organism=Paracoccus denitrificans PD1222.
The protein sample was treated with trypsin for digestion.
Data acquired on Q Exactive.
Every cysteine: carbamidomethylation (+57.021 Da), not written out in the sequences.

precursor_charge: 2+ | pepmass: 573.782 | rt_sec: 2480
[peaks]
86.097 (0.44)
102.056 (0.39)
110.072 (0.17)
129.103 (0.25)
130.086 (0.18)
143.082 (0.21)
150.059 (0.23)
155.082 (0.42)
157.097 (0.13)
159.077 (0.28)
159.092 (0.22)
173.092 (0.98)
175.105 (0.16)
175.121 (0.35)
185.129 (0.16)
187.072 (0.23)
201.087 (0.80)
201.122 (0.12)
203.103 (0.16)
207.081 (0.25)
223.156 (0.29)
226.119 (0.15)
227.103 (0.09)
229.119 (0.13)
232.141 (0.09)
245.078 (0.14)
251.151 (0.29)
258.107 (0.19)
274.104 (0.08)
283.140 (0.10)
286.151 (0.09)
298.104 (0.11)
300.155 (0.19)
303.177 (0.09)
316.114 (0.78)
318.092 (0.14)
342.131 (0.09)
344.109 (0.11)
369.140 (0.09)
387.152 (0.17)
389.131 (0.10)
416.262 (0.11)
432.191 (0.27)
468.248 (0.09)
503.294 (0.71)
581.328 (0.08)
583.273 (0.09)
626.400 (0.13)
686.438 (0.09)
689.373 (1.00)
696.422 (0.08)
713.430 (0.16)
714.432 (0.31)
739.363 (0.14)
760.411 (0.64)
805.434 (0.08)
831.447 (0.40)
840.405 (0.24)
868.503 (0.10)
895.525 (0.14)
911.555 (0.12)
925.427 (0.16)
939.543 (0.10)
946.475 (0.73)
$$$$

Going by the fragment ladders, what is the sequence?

Neutral mass 1145.549 Da (precursor m/z 573.782, 2+).

y ions: C-terminus first, starting mass water plus a proton (19.018):
y1 175.121: +156.103 = R
y2 303.177: +128.056 = Q
y3 416.262: +113.085 = L/I
y4 503.294: +87.032 = S
y5 689.373: +186.079 = W
y6 760.411: +71.038 = A
y7 831.447: +71.036 = A
y8 946.475: +115.028 = D
Subtract the last y ion from the whole peptide (MH+): 200.08 = a gap that may be A + E (this step gives no order)

Reading from the N-terminal end, the b series starts at a proton (1.007):
b2 201.087: +200.080 = a gap that may be A + E (this step gives no order)
b3 316.114: +115.027 = D
b4 387.152: +71.038 = A

These singly charged ions give only part of the sequence: <gap 200.080>DAAWSLQR. Each L may be isoleucine.

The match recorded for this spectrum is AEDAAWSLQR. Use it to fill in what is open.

200.080: AE, 200.080 by calculation
Peptide mass: 1145.547 Da (calculated).

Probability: 99%
Identified fragments: 86.10 (L/I immonium) | 102.06 (E immonium) | 143.08 (int(AA)) | 159.08 (int(DA-CO)) | 159.09 (W immonium) | 173.09 (a2) | 175.12 (y1) | 187.07 (int(DA)) | 201.09 (b2) | 201.12 (int(SL)) | 245.08 (int(ED)) | 258.11 (int(DAA)) | 286.15 (y2-NH3) | 298.10 (b3-H2O) | 303.18 (y2) | 316.11 (b3) | 369.14 (b4-H2O) | 387.15 (b4) | 416.26 (y3) | 503.29 (y4) | 689.37 (y5) | 760.41 (y6) | 831.45 (y7) | 946.48 (y8)